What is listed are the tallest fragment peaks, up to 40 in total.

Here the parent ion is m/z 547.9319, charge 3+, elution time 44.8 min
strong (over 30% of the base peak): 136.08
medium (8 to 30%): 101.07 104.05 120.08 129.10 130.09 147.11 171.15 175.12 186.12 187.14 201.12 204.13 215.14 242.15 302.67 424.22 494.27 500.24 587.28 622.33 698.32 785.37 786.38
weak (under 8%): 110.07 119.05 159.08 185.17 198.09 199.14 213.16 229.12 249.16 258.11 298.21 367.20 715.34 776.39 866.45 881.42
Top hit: IQEELGDAAQYGYGK
Match confidence: very strong, 99%
Elemental formula: C72H108N18O26; Monoisotopic mass: 1640.7682 Da; Bond coverage: 10 of 14; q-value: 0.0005; Order not fixed by the main ion series: I1-Q2, L5-D7
What each peak is: 147.11 -> y1, 204.13 -> y2, 367.20 -> y3, 424.22 -> y4, 587.28 -> y5, 715.34 -> y6, 786.38 -> y7, 242.15 -> b2, 500.24 -> b4, 785.37 -> b7, 129.10 -> y1-H2O, 130.09 -> y1-NH3, 186.12 -> y2-H2O, 698.32 -> y6-NH3, 258.11 -> internal QE, 101.07 -> imm(Q), 136.08 -> imm(Y)

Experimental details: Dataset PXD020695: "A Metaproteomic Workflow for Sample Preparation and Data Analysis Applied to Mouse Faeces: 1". Sample details: organism: mouse gut metagenome; material: faeces. The digestion used trypsin. Data were collected with HCD fragmentation on Q Exactive HF.